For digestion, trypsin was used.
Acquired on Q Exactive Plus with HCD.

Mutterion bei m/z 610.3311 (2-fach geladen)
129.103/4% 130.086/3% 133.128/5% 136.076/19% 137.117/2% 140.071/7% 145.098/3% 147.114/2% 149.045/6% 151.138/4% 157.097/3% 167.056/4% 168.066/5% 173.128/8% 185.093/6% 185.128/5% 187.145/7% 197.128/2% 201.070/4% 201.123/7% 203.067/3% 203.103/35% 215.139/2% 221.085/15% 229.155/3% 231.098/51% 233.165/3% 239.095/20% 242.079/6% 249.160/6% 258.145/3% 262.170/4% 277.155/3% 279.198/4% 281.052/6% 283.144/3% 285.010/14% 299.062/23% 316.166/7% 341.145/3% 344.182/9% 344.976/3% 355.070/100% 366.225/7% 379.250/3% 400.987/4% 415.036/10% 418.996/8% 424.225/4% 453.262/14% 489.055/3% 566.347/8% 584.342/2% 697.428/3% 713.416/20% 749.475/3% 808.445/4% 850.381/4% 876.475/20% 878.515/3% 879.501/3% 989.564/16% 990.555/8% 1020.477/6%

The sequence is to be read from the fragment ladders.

At charge 2+, a precursor m/z of 610.3311 gives a neutral mass of 1218.648 Da.

y-ion series, C-terminus onward, starting at 19.018 (water plus a proton):
y1 151.138: +132.120 = K(+4.03)
y2 279.198: +128.060 = Q
y4 453.262: +174.064 = a gap that fits A + C, or S + S (order open)
y5 566.347: +113.085 = L/I
y6 713.416: +147.069 = F
y7 876.475: +163.059 = Y
y8 989.564: +113.089 = L/I
The last y ion falls 230.09 short of MH+, which corresponds to a gap that fits E + T, or M + V (order open)

The b series is read from the N-terminus and starts from a proton (1.007):
b2 231.098: +230.091 = a gap that fits E + T, or M + V (order open)
b3 344.182: +113.084 = L/I

Putting the steps together: [gap 230.091]LYFL[gap 174.064]QK[Label:2H(4)]. This is not a full sequence. L is written for L/I.

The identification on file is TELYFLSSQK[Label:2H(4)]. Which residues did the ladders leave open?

TE accounts for the 230.091 gap (calc. 230.090).
SS accounts for the 174.064 gap (calc. 174.064).
Total: 1218.643 Da calculated, 1218.648 Da from the precursor.

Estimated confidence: very strong
Fragment assignments:
133.128,y1-H2O
136.076,Y immonium
151.138,y1
203.103,a2
231.098,b2
262.170,y2-NH3
279.198,y2
344.182,b3
424.225,int. LYF
453.262,y4
566.347,y5
713.416,y6
876.475,y7
989.564,y8